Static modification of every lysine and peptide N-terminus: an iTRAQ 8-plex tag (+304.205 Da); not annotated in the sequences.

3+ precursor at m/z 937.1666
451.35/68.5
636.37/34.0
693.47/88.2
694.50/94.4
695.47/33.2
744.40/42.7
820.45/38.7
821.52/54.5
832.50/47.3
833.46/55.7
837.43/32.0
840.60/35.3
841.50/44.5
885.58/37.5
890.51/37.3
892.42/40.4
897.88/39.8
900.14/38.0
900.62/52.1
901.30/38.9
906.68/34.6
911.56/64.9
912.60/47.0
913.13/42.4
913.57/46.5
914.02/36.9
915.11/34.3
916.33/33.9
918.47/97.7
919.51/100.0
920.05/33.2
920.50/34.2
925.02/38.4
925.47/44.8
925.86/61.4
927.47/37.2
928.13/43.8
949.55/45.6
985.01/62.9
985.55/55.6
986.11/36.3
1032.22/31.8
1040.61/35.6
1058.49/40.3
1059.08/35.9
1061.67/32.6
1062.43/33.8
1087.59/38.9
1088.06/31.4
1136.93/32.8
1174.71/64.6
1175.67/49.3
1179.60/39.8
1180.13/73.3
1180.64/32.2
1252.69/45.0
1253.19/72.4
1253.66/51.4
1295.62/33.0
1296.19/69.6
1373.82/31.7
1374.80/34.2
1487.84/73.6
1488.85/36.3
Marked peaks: {"y1": 451.35, "y3": 636.37, "y4": 693.47, "y5": 840.60, "y6": 911.56, "y7": 1040.61, "b5": 820.45, "b7": 1061.67, "b8": 1174.71, "b10": 1373.82, "b11": 1487.84, "b11++": 744.40, "b15++": 949.55, "b16++": 985.01, "b20++": 1179.60, "y6 M+1": 912.60, "b8 M+1": 1175.67, "b10 M+1": 1374.80, "b11 M+1": 1488.85}
Possible identities:
- GTLEDQIIQANPALEAFGNAK picked at isotope +1: 30%
- GTLEDQ[Deamidated]IIQANPALEAFGNAK: 25%
- GTLEDQIIQAN[Deamidated]PALEAFGNAK: 15%
- GTLEDQIIQ[Deamidated]ANPALEAFGNAK: 15%
Measured neutral mass: 2808.478 Da (M+1 peak)

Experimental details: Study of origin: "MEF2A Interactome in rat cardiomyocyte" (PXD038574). Sample from Rattus norvegicus. Conditions of this sample: strain: Sprague Dawley; material: primary neonatal cardiomyocytes; treatment: anti-Flag immunoprecipitation; medium: DMEM/F12 with 10% fetal bovine serum; mixed conditions: 3 Flag-MEF2A transfected and 3 non-transfected control IPs. Protease: trypsin. Peptides were fragmented with CID and the spectra were recorded on Orbitrap Fusion. Fragment masses are of low resolution, good to about 0.5 m/z.